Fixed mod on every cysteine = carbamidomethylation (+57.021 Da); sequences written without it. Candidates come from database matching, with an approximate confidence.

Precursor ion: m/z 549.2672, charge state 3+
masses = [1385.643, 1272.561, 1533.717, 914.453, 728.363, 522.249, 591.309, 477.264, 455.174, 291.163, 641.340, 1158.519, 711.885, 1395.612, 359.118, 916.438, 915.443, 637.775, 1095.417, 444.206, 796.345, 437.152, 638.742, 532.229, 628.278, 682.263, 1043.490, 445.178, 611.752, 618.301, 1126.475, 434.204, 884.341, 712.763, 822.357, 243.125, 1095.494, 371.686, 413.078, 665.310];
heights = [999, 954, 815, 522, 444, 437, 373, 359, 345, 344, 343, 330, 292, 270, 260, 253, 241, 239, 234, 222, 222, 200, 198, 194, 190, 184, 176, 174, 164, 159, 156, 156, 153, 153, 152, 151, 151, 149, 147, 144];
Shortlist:
1. IFINN[Deamidated]EWHNSVSGK (confidence 90%)
2. IFIN[Deamidated]NEWHNSVSGK (confidence 5%)
The doubt is over which residue is modified.
Modifications: deamidation on N5; Molecular formula: C74H108N20O23; Theoretical neutral mass: 1644.7896 Da; Mass error: -6.0 ppm; Explained intensity: 46%; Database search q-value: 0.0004; Observed mass: 1644.780 Da; Stretches of unproven order: I1-F2, S10-V11, S12-K14
Assignments (top candidate): y3 at 291.163 | internal NN[Deamidated]E at 359.118 | y5 at 477.264 | y9^2+ at 522.249 | y6 at 591.309 | y11-NH3^2+ at 628.278 | y7 at 728.363 | y8 at 914.453 | y9 at 1043.490 | y10 at 1158.519 | y11 at 1272.561 | y12 at 1385.643

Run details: The analysed material came from Mus musculus. Conditions of this sample: material: sperm from caudal epididymis; time: 8 weeks old; multiplexed genotypes: Tmem232 knockout and wild type. Digestion enzyme: trypsin. Analysis was carried out on timsTOF Pro. These are deconvoluted peaks, so an ion of higher charge, the precursor included, can appear at its 1+ m/z.